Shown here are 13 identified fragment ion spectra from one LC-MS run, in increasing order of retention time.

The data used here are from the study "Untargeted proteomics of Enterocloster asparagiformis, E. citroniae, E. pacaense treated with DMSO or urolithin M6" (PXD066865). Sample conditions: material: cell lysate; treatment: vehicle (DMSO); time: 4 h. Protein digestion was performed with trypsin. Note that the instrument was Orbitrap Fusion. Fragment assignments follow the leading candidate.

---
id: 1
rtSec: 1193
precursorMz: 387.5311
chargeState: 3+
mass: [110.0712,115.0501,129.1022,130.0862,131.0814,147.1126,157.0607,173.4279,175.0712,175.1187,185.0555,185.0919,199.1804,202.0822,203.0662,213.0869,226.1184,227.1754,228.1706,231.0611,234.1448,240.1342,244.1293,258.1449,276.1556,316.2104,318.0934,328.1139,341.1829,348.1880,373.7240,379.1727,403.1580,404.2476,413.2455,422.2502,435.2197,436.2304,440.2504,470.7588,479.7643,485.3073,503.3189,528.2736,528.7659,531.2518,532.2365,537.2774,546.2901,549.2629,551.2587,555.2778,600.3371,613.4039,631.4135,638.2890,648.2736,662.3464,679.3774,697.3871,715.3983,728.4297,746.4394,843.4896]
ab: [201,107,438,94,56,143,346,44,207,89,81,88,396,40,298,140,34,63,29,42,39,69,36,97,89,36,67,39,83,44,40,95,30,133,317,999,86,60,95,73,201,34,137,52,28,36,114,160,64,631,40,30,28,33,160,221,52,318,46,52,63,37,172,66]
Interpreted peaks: 129.1022 [y1-H2O], 130.0862 [y1-NH3], 147.1126 [y1], 175.0712 [a2], 185.0555 [b2-H2O], 185.0919 [int DP-CO], 203.0662 [b2], 213.0869 [int DP], 228.1706 [int KV], 231.0611 [int DD], 244.1293 [int DK], 258.1449 [y2-H2O], 276.1556 [y2], 316.2104 [y5++], 318.0934 [b3], 328.1139 [int DDP], 341.1829 [int PDK], 373.7240 [y6++], 379.1727 [b7++], 404.2476 [y3], 413.2455 [y7-H2O++], 422.2502 [y7++], 440.2504 [int PDKV], 470.7588 [y8-H2O++], 479.7643 [y8++], 485.3073 [y4-H2O], 503.3189 [y4], 528.2736 [y9-H2O++], 528.7659 [y9-NH3++], 537.2774 [y9++], 613.4039 [y5-H2O], 631.4135 [y5], 697.3871 [int PDKVKE], 728.4297 [y6-H2O], 746.4394 [y6], 843.4896 [y7]
Best hit: SDDPDKVKEK
Confidence: firm
Bond coverage: 9 of 9
Likely co-fragmented peptide: IINSNSK/2 at m/z 388.22, with 227.1754 [b2], 234.1448 [y2], 348.1880 [y3], 435.2197 [y4], 549.2629 [y5], 662.3464 [y6]

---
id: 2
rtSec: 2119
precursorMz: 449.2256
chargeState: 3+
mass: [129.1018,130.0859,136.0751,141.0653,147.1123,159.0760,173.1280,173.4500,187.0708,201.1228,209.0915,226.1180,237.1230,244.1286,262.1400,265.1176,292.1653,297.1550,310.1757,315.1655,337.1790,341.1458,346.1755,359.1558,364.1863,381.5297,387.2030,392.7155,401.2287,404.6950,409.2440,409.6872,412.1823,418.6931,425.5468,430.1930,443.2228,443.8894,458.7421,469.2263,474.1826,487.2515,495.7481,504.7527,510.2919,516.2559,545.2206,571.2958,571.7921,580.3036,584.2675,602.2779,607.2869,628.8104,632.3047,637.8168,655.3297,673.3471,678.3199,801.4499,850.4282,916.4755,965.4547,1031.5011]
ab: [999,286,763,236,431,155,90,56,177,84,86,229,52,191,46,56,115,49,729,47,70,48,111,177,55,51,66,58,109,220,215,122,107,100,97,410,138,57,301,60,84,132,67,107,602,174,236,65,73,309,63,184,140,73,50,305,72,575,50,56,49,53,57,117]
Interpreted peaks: 129.1018 [y1-H2O], 130.0859 [y1-NH3], 136.0751 [imm. Y], 147.1123 [y1], 159.0760 [a2], 173.1280 [int TV-CO], 187.0708 [b2], 201.1228 [int TV], 237.1230 [int YT-CO], 244.1286 [int DK], 265.1176 [int YT], 292.1653 [y2-H2O], 297.1550 [b3-H2O], 310.1757 [y2], 315.1655 [b3], 337.1790 [y5++], 346.1755 [int YTV-H2O], 359.1558 [int DKD], 364.1863 [int YTV], 387.2030 [y9+++], 392.7155 [y6-NH3++], 401.2287 [y6++], 409.2440 [y3], 409.6872 [b7-H2O++], 412.1823 [b4-H2O], 418.6931 [b7++], 425.5468 [y10+++], 430.1930 [b4], 443.2228 [parent-H2O+++], 458.7421 [y7++], 474.1826 [int DKDD], 487.2515 [int KDDK], 510.2919 [y4], 516.2559 [y8++], 545.2206 [b5], 571.2958 [y9-H2O++], 571.7921 [y9-NH3++], 580.3036 [y9++], 628.8104 [y10-H2O++], 637.8168 [y10++], 801.4499 [y6], 916.4755 [y7], 1031.5011 [y8]
Best hit: ADKDDKYTVYK
Confidence: firm
Bond coverage: 10 of 10

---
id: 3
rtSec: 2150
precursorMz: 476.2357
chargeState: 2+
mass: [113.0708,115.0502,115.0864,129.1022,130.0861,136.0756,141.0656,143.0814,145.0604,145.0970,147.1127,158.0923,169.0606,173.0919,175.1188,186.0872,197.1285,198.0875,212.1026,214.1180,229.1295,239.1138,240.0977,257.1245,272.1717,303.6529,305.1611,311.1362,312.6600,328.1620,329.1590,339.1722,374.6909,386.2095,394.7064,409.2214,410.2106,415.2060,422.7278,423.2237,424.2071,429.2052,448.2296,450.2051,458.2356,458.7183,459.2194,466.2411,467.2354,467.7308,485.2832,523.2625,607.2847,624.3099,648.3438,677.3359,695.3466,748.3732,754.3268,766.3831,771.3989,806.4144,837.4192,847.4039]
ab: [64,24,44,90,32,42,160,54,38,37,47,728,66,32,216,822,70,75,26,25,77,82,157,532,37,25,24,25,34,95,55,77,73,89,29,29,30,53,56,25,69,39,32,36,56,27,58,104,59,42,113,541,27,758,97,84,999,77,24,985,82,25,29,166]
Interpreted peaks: 115.0502 [int GG], 115.0864 [int AA-CO], 143.0814 [int AA], 145.0604 [int GS], 145.0970 [int AT-CO], 158.0923 [a2], 169.0606 [b2-NH3], 173.0919 [int AT], 175.1188 [y1], 186.0872 [b2], 214.1180 [int AAA], 229.1295 [a3], 239.1138 [b3-H2O], 240.0977 [b3-NH3], 257.1245 [b3], 303.6529 [y6-H2O++], 305.1611 [y2-NH3], 311.1362 [b4-NH3], 312.6600 [y6++], 328.1620 [b4], 339.1722 [y7-H2O++], 374.6909 [y8-H2O++], 409.2214 [y3], 410.2106 [y9-H2O++], 429.2052 [b5], 448.2296 [y4-H2O], 466.2411 [y4], 467.2354 [parent-H2O++], 523.2625 [y5], 607.2847 [y6-NH3], 624.3099 [y6], 677.3359 [y7-H2O], 695.3466 [y7], 748.3732 [y8-H2O], 766.3831 [y8], 837.4192 [y9]
Best hit: NAAATGGSFR
Confidence: firm
Bond coverage: 8 of 9

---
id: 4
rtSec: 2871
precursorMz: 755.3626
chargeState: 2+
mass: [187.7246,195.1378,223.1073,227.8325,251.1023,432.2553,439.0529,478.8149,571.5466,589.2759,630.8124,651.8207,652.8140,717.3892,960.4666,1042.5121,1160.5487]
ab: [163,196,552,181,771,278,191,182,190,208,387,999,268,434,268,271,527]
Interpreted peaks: 223.1073 [a2], 251.1023 [b2], 432.2553 [y3], 717.3892 [y6], 960.4666 [y8], 1160.5487 [y10]
Best hit: SYVAEQDGIDREK
Confidence: good
Bond coverage: 5 of 12

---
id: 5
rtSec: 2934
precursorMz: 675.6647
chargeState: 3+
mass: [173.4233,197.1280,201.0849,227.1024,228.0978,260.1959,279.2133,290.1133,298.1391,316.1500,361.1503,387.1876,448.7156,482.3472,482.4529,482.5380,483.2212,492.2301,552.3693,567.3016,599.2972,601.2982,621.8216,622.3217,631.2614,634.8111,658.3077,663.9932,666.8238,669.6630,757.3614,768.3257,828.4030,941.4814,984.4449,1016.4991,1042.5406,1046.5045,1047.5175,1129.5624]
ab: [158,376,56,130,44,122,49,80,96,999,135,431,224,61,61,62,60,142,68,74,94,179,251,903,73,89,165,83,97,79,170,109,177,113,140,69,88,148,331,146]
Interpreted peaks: 448.7156 [b7++], 483.2212 [b8-H2O++], 492.2301 [b8++], 599.2972 [b10++], 631.2614 [b5], 634.8111 [b11++], 669.6630 [parent-H2O+++], 757.3614 [y6], 768.3257 [b6], 828.4030 [y7], 941.4814 [y8], 1042.5406 [y9], 1129.5624 [y10]
Best hit: ERESEHKSTIAFSGYQR
Confidence: good
Bond coverage: 7 of 16

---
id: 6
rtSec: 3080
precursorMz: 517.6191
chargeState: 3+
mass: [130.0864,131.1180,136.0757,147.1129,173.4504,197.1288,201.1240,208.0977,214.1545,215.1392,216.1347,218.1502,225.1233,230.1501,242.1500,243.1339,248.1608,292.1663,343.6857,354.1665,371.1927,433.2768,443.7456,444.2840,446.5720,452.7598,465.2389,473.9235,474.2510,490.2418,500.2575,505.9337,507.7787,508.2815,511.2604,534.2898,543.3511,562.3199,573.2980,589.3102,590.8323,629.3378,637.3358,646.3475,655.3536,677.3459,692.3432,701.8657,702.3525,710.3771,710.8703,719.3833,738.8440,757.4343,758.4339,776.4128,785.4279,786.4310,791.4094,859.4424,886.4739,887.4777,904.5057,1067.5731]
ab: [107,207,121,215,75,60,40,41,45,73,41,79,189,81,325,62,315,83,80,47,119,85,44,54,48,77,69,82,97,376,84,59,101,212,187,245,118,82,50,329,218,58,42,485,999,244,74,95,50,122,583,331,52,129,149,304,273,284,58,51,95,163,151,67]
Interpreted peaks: 130.0864 [y1-NH3], 136.0757 [imm. Y], 147.1129 [y1], 201.1240 [y2-NH3], 214.1545 [a2], 215.1392 [int EL-CO], 216.1347 [int SK], 218.1502 [y2], 225.1233 [b2-NH3], 242.1500 [b2], 243.1339 [int EL], 292.1663 [int YK], 354.1665 [b3-NH3], 371.1927 [b3], 433.2768 [y4], 452.7598 [y8++], 534.2898 [y9++], 562.3199 [y5], 590.8323 [y10++], 646.3475 [y11-H2O++], 655.3536 [y11++], 677.3459 [y6], 710.3771 [y12-H2O++], 710.8703 [y12-NH3++], 719.3833 [y12++], 776.4128 [y7], 887.4777 [y8-NH3], 904.5057 [y8], 1067.5731 [y9]
Best hit: LQELYKVDESKAK
Confidence: firm
Bond coverage: 11 of 12

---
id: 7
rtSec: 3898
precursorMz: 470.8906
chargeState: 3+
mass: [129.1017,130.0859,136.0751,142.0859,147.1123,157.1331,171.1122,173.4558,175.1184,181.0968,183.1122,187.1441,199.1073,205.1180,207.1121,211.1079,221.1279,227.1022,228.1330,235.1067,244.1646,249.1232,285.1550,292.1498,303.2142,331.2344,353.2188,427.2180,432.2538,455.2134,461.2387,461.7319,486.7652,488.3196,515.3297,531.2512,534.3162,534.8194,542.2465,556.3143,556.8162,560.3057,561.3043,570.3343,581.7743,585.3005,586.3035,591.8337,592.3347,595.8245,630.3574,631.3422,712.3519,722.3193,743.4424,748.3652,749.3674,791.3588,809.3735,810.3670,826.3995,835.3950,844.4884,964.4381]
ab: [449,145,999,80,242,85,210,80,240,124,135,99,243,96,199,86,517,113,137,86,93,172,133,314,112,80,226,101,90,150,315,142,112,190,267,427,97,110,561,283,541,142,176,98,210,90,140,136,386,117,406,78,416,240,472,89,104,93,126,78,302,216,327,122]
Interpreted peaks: 175.1184 [y1], 221.1279 [a2], 249.1232 [b2], 303.2142 [y2], 432.2538 [y3], 531.2512 [y8++], 561.3043 [y4], 581.7743 [y9++], 722.3193 [y5], 835.3950 [y6], 964.4381 [y7]
Best hit: TFTPEIC[+58.0055]EEKR
Confidence: good

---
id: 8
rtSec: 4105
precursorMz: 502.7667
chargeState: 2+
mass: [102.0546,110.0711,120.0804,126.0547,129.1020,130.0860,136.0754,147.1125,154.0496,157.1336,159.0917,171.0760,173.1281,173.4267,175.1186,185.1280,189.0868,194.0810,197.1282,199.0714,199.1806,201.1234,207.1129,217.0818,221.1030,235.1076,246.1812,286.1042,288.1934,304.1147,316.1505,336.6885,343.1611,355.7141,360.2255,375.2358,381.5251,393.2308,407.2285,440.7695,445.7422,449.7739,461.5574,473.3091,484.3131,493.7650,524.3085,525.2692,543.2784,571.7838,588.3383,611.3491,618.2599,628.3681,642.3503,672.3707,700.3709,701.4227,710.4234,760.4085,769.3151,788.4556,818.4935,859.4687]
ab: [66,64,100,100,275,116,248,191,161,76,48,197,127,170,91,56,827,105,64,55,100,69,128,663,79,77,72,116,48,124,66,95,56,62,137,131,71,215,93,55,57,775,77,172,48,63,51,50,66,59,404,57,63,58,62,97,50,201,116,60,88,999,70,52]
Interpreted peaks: 102.0546 [imm. E], 129.1020 [y1-H2O], 130.0860 [y1-NH3], 147.1125 [y1], 173.1281 [int SL-CO], 189.0868 [a2], 199.0714 [b2-H2O], 201.1234 [int SL], 217.0818 [b2], 246.1812 [y2], 286.1042 [b3-H2O], 304.1147 [b3], 316.1505 [int SLD], 343.1611 [int DLN], 360.2255 [y3], 473.3091 [y4], 493.7650 [parent-H2O++], 588.3383 [y5], 701.4227 [y6], 788.4556 [y7]
Best hit: SESLDLNVK
Confidence: firm
Bond coverage: 7 of 8

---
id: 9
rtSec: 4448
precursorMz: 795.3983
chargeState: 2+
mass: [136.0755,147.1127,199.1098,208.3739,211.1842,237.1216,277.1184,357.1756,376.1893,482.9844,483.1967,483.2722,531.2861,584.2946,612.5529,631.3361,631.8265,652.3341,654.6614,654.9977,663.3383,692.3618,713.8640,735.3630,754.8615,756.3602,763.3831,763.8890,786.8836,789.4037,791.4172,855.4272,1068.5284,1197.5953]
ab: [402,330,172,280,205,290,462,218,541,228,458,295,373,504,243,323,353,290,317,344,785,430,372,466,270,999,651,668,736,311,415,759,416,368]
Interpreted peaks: 136.0755 [imm. Y], 147.1127 [y1], 237.1216 [a2], 376.1893 [b3-NH3], 584.2946 [b10++], 663.3383 [y11++], 692.3618 [y6-CH4SO], 713.8640 [y12++], 735.3630 [b6], 756.3602 [y6], 786.8836 [parent-NH3++], 855.4272 [y7], 1068.5284 [y9], 1197.5953 [y10]
Best hit: YTKENVVGYLM[Oxidation]EK
Confidence: firm
Bond coverage: 8 of 12

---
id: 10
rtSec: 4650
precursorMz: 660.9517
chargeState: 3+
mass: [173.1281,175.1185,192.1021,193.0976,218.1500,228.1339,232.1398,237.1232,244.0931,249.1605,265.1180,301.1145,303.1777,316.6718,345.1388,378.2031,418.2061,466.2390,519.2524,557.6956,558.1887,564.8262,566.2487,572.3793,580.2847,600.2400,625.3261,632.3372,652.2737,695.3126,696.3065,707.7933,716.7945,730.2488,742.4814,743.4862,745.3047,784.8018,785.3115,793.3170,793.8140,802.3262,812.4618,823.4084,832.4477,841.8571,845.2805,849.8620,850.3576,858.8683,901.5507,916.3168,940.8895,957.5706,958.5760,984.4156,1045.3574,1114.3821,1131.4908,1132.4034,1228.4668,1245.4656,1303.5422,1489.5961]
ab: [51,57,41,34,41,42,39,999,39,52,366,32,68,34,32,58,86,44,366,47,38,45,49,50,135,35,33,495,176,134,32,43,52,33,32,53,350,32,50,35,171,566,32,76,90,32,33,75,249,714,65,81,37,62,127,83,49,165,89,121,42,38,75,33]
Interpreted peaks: 175.1185 [y1], 228.1339 [int LN], 232.1398 [y2], 237.1232 [a2], 244.0931 [int GEG], 265.1180 [b2], 301.1145 [int NGE], 303.1777 [y3], 378.2031 [b3], 466.2390 [y4], 566.2487 [y9++], 580.2847 [y5], 652.2737 [y11++], 695.3126 [y6], 707.7933 [y12-H2O++], 716.7945 [y12++], 745.3047 [y13++], 793.3170 [y14-H2O++], 793.8140 [y14-NH3++], 802.3262 [y14++], 823.4084 [y7], 849.8620 [y15-H2O++], 850.3576 [b8], 858.8683 [y15++], 984.4156 [y8], 1131.4908 [y9], 1303.5422 [y11], 1489.5961 [y13]
Best hit: TYLNGEGDFC[+58.0055]KDNYAGR
Confidence: good

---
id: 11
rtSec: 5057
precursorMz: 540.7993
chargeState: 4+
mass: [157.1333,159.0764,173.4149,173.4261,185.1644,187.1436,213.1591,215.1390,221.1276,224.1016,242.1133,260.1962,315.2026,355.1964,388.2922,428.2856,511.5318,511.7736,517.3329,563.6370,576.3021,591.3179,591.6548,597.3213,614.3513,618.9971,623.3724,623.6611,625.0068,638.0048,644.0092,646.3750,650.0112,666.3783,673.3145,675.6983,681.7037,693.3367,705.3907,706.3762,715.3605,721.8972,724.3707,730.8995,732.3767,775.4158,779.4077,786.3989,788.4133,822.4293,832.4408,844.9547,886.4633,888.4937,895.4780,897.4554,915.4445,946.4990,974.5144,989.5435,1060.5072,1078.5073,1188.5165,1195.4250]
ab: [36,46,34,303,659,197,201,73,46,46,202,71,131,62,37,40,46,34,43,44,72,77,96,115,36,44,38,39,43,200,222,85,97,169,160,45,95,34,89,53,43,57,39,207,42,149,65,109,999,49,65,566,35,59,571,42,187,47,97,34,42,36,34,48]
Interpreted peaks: 159.0764 [int GT], 185.1644 [a2], 187.1436 [int TL-CO], 213.1591 [b2], 215.1390 [int TL], 260.1962 [y2], 388.2922 [y3], 517.3329 [y4], 563.6370 [y14+++], 597.3213 [y15+++], 614.3513 [y10-NH3++], 646.3750 [y5], 650.0112 [y17+++], 666.3783 [y11++], 721.8972 [y12-H2O++], 730.8995 [y12++], 775.4158 [y6], 779.4077 [y13-H2O++], 788.4133 [y13++], 822.4293 [b15++], 844.9547 [y14++], 888.4937 [y7], 895.4780 [y15++], 974.5144 [y17++], 989.5435 [y8]
Best hit: VLGTTLDESRVTIEEEKLK
Confidence: firm
Bond coverage: 13 of 18

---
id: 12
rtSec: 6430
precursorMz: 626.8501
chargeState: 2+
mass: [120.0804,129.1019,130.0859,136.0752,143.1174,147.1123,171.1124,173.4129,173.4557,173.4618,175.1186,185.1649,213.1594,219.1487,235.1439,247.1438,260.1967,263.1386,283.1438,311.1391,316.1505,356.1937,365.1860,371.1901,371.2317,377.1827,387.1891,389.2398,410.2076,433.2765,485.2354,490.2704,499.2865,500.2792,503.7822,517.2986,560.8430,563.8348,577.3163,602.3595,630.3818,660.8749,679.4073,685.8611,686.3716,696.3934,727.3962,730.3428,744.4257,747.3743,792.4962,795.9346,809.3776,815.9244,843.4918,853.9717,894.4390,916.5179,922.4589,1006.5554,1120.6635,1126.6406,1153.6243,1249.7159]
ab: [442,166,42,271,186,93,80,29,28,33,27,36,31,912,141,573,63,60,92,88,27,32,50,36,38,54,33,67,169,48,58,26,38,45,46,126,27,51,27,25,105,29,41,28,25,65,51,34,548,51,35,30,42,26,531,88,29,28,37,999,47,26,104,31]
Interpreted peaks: 120.0804 [imm. F], 129.1019 [y1-H2O], 130.0859 [y1-NH3], 136.0752 [imm. Y], 147.1123 [y1], 219.1487 [a2], 235.1439 [int YV-CO], 247.1438 [b2], 260.1967 [y2], 263.1386 [int YV], 283.1438 [int FY-CO], 311.1391 [int FY], 356.1937 [int NLQ], 371.1901 [int LQE], 371.2317 [y3-H2O], 377.1827 [int YVN], 389.2398 [y3], 410.2076 [b3], 485.2354 [int NLQE], 499.2865 [y4-H2O], 503.7822 [y8++], 517.2986 [y4], 577.3163 [y9++], 630.3818 [y5], 727.3962 [y6-NH3], 744.4257 [y6], 843.4918 [y7], 1006.5554 [y8], 1153.6243 [y9]
Best hit: VFYVNLQEIK
Confidence: firm
Bond coverage: 9 of 9

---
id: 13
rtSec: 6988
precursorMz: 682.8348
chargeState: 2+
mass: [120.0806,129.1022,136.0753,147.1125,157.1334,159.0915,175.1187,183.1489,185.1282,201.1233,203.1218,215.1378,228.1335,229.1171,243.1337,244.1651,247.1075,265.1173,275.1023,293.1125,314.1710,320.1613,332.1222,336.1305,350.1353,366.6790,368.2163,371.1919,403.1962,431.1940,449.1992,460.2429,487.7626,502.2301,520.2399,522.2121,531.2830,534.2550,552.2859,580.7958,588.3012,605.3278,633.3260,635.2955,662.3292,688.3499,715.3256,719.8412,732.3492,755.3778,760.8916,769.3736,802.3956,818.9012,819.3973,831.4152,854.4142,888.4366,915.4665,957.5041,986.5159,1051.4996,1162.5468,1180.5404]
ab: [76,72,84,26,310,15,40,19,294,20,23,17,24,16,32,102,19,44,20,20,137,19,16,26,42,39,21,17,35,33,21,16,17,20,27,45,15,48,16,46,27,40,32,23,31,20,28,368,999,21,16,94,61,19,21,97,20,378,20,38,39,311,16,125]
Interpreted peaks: 136.0753 [imm. Y], 157.1334 [a2], 159.0915 [imm. W], 175.1187 [y1], 185.1282 [b2], 215.1378 [int LE-CO], 243.1337 [int LE], 265.1173 [int EY-CO], 275.1023 [int EY-H2O], 293.1125 [int EY], 314.1710 [b3], 320.1613 [int YGV], 332.1222 [int EYG-H2O], 336.1305 [y2], 350.1353 [int EYG], 366.6790 [y5++], 449.1992 [int EYGV], 522.2121 [y3], 534.2550 [b5], 605.3278 [a6], 633.3260 [b6], 635.2955 [y4], 715.3256 [y5-NH3], 732.3492 [y5], 831.4152 [y6], 888.4366 [y7], 1051.4996 [y8], 1180.5404 [y9]
Best hit: ALEYGVPIWC[+58.0055]R
Confidence: good